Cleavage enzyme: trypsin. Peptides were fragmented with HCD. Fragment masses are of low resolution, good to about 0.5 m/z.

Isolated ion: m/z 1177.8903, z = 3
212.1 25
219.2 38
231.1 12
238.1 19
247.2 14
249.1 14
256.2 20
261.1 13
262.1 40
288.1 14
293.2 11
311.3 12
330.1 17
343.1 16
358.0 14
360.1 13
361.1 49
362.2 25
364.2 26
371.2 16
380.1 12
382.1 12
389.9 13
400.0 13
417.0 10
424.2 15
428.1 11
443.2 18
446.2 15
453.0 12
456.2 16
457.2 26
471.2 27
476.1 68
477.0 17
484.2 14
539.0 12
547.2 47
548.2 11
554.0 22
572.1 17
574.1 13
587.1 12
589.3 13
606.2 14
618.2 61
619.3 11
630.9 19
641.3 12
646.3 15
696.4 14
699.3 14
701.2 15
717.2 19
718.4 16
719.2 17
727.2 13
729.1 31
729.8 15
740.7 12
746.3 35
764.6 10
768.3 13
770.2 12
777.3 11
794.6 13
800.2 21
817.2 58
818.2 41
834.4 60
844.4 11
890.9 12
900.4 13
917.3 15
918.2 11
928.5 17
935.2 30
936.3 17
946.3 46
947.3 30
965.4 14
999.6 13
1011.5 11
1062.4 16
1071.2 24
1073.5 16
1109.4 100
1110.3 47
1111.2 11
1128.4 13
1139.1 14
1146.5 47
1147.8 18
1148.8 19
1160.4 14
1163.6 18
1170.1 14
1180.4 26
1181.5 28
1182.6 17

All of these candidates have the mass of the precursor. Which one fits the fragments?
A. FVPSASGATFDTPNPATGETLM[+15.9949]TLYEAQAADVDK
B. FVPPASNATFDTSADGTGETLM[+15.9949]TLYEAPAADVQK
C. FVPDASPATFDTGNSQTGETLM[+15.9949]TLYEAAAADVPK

It's A: FVPSASGATFDTPNPATGETLM[+15.9949]TLYEAQAADVDK. Compare the matched b and y ions: 18 for A, 7 for B and 6 for C.

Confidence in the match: 0.99
Fragment annotation: 219.2 = a_2 | 247.2 = b_2 | 262.1 = y_2 | 343.1 = y_3-H2O | 361.1 = y_3 | 476.1 = y_4 | 477.0 = y_4 iso1 | 547.2 = y_5 | 548.2 = y_5 iso1 | 618.2 = y_6 | 619.3 = y_6 iso1 | 646.3 = b_7 | 717.2 = b_8 | 746.3 = y_7 | 817.2 = y_8 | 946.3 = y_9 | 947.3 = y_9 iso1 | 965.4 = b_10 | 1062.4 = b_11-H2O | 1109.4 = y_10 | 1110.3 = y_10 iso1 | 1146.5 = b_23-H2O 2+ | 1181.5 = b_12 | 1182.6 = b_12 iso1